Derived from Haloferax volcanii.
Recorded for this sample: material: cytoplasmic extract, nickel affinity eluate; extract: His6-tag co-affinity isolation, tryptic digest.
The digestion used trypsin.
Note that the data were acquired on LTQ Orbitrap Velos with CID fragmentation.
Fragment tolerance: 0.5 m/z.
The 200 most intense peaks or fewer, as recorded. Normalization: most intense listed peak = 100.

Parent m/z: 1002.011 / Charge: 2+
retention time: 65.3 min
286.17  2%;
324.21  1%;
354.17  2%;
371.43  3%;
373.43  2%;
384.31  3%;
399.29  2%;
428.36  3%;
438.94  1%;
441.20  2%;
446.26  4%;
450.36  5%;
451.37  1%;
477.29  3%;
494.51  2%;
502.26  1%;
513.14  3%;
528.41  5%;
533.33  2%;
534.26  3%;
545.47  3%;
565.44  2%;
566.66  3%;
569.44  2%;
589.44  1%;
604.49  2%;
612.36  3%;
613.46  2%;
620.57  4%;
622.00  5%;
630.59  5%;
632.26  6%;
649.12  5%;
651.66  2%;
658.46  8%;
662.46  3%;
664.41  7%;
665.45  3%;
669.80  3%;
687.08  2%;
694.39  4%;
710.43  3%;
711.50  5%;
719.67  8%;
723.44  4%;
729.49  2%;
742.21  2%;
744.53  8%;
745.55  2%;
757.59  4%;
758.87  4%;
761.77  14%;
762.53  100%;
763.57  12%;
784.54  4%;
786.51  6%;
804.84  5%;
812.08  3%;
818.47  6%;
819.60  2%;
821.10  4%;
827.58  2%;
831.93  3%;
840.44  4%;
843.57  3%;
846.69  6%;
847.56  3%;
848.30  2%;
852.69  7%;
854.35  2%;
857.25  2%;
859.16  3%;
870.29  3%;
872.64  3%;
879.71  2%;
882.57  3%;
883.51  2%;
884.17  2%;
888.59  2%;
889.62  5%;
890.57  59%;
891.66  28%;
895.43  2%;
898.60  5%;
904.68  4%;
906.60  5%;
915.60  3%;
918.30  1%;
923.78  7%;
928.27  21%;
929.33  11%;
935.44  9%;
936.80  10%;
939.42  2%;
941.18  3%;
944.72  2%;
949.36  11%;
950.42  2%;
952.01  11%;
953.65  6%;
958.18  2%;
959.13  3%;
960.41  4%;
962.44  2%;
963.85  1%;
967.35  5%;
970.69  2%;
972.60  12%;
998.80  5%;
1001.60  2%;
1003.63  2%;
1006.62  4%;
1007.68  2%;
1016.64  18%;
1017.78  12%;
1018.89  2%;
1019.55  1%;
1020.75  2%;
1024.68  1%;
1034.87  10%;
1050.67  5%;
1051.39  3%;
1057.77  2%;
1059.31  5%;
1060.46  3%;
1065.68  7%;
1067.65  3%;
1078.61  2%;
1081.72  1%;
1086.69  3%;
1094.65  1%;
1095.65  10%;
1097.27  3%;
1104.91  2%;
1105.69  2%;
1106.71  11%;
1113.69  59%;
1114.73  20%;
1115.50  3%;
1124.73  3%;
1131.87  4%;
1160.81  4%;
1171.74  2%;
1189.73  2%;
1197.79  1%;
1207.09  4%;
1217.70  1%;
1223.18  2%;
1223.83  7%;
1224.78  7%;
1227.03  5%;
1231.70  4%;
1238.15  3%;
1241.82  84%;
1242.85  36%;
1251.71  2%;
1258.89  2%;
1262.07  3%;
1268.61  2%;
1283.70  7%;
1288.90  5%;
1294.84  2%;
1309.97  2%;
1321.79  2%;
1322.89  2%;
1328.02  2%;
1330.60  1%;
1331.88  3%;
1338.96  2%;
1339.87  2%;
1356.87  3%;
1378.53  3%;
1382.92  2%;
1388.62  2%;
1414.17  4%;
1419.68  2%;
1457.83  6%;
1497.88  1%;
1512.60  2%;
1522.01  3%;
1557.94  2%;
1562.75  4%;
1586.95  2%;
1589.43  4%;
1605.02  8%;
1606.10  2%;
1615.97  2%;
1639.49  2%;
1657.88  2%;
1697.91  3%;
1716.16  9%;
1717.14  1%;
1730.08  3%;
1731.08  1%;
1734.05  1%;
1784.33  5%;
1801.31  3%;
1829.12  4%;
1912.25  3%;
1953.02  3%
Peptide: IREFTDHVDEITTTAVR - 99%
Mods: none
Chemical formula: C86H139N25O30
Theoretical neutral mass: 2002.0120 Da
Share of listed intensity explained: 45%
Precursor neutral mass: 2002.007 Da
Residues whose order the peaks leave open: I1-E3, H7-V8, I11-A15
Identified fragments: 371.43 = a3; 399.29 = b3; 528.41 = b4-H2O; 761.77 = y7; 762.53 = b6; 763.57 = b6 13C; 872.64 = y8-H2O; 882.57 = b7-NH3; 890.57 = y8; 891.66 = y8 13C; 936.80 = y16-H2O(2+); 998.80 = b8; 1086.69 = y10-H2O; 1095.65 = b9-H2O; 1113.69 = b9; 1114.73 = b9 13C; 1223.83 = y11-H2O; 1241.82 = y11; 1242.85 = y11 13C; 1356.87 = y12; 1457.83 = y13; 1586.95 = y14-H2O; 1605.02 = y14; 1606.10 = y14 13C; 1716.16 = y15-H2O; 1717.14 = y15-H2O 13C; 1730.08 = b15; 1731.08 = b15 13C; 1829.12 = b16